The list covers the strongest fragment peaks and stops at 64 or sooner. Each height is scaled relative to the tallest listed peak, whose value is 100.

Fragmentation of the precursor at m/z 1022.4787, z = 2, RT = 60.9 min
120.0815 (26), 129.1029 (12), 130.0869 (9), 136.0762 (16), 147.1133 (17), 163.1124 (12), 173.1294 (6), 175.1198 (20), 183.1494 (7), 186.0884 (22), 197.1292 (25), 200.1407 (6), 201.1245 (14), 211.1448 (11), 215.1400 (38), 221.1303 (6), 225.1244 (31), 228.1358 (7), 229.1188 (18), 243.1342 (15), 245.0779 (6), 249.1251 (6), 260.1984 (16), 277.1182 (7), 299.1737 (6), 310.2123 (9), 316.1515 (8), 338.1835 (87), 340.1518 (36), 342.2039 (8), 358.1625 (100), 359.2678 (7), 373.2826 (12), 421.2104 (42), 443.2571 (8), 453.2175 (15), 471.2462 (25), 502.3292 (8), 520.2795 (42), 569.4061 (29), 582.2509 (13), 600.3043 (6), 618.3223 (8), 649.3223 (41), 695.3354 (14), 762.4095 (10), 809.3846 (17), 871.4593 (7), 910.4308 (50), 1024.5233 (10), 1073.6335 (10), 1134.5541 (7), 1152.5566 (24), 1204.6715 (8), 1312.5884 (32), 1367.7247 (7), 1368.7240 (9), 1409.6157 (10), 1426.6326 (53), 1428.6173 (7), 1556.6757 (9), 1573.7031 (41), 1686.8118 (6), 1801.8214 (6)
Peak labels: 175.1198 is y1, 338.1835 is y2, 453.2175 is y3, 582.2509 is y4, 695.3354 is y5, 809.3846 is y6, 910.4308 is y7, 1152.5566 is y9, 1312.5884 is y10, 1426.6326 is y11, 1573.7031 is y12, 1801.8214 is y14, 243.1342 is b2, 358.1625 is b3, 471.2462 is b4, 618.3223 is b5, 1134.5541 is y9-H2O, 1409.6157 is y11-NH3, 1556.6757 is y12-NH3, 225.1244 is b2-H2O, 340.1518 is b3-H2O, 600.3043 is b5-H2O, 215.1400 is a2, 200.1407 is internal NL-CO, 201.1245 is internal LD-CO, 228.1358 is internal NL, 229.1188 is internal LD, 245.0779 is internal ED, 342.2039 is internal LDL, 120.0815 is F immonium, 136.0762 is Y immonium
Peptide matches:
1. (ac)-SLDLFNC(cam)EITNLEDYR 80%
Measured neutral mass: 2042.943 Da

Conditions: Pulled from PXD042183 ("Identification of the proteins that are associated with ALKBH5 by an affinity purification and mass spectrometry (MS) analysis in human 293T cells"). Sample organism: Homo sapiens. Experimental condition: strain: HEK293T; material: nuclear extract; genotype: overexpression of HA-tagged ALKBH5; treatment: anti-HA affinity purification (bait HA-ALKBH5); medium: DMEM with 10% fetal bovine serum; extract: anti-HA immunoprecipitate, in-gel. The proteins had been digested by trypsin. Setup: Q Exactive, HCD.